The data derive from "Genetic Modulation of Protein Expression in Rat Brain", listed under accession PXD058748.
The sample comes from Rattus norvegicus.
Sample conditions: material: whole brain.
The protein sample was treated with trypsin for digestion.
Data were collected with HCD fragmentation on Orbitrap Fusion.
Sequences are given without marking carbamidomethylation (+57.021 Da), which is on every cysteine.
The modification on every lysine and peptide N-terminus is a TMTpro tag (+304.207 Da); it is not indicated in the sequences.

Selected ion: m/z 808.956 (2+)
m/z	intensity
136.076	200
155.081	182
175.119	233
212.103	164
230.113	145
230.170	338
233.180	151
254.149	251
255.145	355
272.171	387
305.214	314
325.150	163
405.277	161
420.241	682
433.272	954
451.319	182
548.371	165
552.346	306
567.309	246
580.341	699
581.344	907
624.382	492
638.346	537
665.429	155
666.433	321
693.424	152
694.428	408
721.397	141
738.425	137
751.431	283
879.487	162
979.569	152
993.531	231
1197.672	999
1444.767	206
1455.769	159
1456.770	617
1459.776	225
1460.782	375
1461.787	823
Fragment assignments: 175.119 (y1) | 272.171 (y2) | 624.382 (y6) | 738.425 (y7) | 979.569 (y9) | 1197.672 (y11) | 420.241 (b1) | 567.309 (b2) | 638.346 (b3) | 751.431 (b4) | 879.487 (b5) | 993.531 (b6) | 255.145 (y2-NH3) | 721.397 (y7-NH3) | 254.149 (internal PGV) | 305.214 (cleaved tag)
Interpretation: DFALQNPGVVPR
Match confidence: firm
Other possibilities: none
Modifications: only the fixed ones | Calculated mass: 1615.9007 Da | Bond coverage: 8 of 11 | Protein match: Insulin-like growth factor-binding protein complex acid labile subunit (Igfals, P35859) | Order taken from the database: P7-V10